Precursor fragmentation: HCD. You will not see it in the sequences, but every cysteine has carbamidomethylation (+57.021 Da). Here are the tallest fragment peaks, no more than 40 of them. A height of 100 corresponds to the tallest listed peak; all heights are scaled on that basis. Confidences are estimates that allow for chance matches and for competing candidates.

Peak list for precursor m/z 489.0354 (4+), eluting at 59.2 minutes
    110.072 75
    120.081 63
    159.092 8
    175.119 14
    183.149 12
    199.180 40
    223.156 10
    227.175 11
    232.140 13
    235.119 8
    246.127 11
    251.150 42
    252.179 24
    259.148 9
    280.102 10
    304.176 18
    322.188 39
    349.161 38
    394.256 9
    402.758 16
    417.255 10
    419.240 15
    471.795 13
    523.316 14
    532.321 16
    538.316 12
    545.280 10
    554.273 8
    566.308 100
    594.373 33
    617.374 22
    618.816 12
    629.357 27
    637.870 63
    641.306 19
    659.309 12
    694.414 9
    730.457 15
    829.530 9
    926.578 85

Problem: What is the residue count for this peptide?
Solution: A total of 17 residues.

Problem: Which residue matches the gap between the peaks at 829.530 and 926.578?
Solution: Gap: 97.048 | Match: proline (P) | Residue mass: 97.053

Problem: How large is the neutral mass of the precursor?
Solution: The expression (m/z − 1.00728) × 4 evaluates to 1952.112 Da.

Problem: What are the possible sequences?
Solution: HLAPFLPNHPVISLKRN (0.99)

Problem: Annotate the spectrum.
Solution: immonium H at 110.072; immonium F at 120.081; a2 at 223.156; internal-HP at 235.119; b2 at 251.150; b3-H2O at 304.176; b3 at 322.188; internal-PNH at 349.161; y3 at 417.255; b4 at 419.240; y9-H2O²⁺ at 523.316; y9²⁺ at 532.321; a5 at 538.316; internal-PNHPV at 545.280; b5 at 566.308; y5 at 617.374; y11-NH3²⁺ at 629.357; y11²⁺ at 637.870; y12²⁺ at 694.414; y6 at 730.457; y7 at 829.530; y8 at 926.578

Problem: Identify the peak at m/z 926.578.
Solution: That's y8 at m/z 926.578, in other words the last 8 residues (PVISLKRN), charge 1+.

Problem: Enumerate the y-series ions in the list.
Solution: y3, y5, y6, y7, y8, y9, y11 and y12.